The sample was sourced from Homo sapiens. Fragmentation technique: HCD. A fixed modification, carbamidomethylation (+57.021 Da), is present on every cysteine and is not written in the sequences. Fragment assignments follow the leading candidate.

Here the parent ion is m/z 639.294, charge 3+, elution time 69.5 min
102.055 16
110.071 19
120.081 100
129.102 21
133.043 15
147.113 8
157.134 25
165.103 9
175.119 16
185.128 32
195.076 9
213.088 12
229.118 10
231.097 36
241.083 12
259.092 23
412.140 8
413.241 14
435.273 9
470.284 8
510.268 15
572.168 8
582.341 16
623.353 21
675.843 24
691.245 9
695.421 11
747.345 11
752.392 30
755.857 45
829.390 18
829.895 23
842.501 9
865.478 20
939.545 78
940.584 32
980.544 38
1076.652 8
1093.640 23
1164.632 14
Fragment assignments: y1 +R 175.119 | y3 +FI 435.273 | y4 +F 582.341 | y5 +L 695.421 | y6 +F 842.501 | y7 +P 939.545 | y10^2 +CNH 675.843 | y11^2 +C 755.857 | y12^2 +F 829.390 | b2 +EE 259.092 | y6-NH3^2 413.241 | y11-NH3^2 747.345 | b2-H2O 241.083 | a1 102.055 | a2 231.097 | internal-CNH 412.140 | internal-CCNH 572.168 | H immonium 110.071 | F immonium 120.081 | C(cam) immonium 133.043 | y12^2 isotope 829.895
Proposed peptide: EEFCCNHPFLFFIR
Assignment confidence: 0.99
Mods: only the fixed ones
Calculated mass: 1914.8545 Da
Share of listed intensity explained: 60%
Backbone bonds with an ion: 9 of 13
Organism: Homo sapiens
Measured neutral mass: 1914.860 Da